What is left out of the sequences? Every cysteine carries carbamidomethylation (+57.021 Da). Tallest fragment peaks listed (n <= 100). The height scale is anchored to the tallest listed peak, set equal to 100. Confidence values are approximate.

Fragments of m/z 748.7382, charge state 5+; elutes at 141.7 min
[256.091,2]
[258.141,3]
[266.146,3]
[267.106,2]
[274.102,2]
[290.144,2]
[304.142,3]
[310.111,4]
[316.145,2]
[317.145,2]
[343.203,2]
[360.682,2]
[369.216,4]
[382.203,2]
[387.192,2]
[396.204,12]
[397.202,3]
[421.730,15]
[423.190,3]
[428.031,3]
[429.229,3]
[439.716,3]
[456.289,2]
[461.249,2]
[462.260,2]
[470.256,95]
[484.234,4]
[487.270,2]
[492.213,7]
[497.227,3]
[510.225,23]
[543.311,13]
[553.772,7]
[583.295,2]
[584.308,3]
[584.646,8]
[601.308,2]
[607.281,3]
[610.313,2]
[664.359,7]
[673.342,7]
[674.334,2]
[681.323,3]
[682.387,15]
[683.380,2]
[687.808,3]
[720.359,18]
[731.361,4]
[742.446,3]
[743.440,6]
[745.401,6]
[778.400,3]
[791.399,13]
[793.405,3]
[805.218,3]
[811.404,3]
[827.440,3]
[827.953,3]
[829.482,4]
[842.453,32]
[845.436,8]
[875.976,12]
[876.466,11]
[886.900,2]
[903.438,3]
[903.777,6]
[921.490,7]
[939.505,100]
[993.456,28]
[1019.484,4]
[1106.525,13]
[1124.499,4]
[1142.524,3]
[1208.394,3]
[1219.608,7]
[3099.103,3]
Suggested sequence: GHDLSPLASDILTNTSGSM(ox)DEGDDY(ph)LPPTTPAVEK 0.35; alternatively GHDLSPLASDILTNTS(ph)GSM(ox)DEGDDYLPPTTPAVEK 0.20; alternatively GHDLSPLASDILTNTSGS(ph)M(ox)DEGDDYLPPTTPAVEK 0.15; alternatively GHDLSPLASDILTNT(ph)SGSM(ox)DEGDDYLPPTTPAVEK 0.10; alternatively something unlisted 0.20
Assigned peaks under the best match: y9 (939.505), y9++ (470.256), y8 (842.453), b10 (993.456), b5 (510.225), b7 (720.359), y8++ (421.730), b11 (1106.525), y5 (543.311), b8 (791.399), b8++ (396.204), y9-H2O (921.490), b12 (1219.608), b5-H2O (492.213), b11++ (553.772), y7 (745.401), b3 (310.111), internal PLASD (484.234), b6++ (304.142), b4 (423.190), b10++ (497.227), internal PPTT (397.202), b9++ (439.716), y2-H2O (258.141), y4-NH3 (429.229), b6 (607.281), b12-H2O++ (601.308), b8-H2O++ (387.192), b12++ (610.313), y9-H2O++ (461.249), b7++ (360.682), internal ASD-H2O (256.091), internal ASD (274.102), internal DLS (316.145)

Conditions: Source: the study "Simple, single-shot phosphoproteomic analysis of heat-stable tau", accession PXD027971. The study covers Macaca mulatta and Rattus norvegicus. Digestion enzyme: trypsin. The measurements were made on Q Exactive.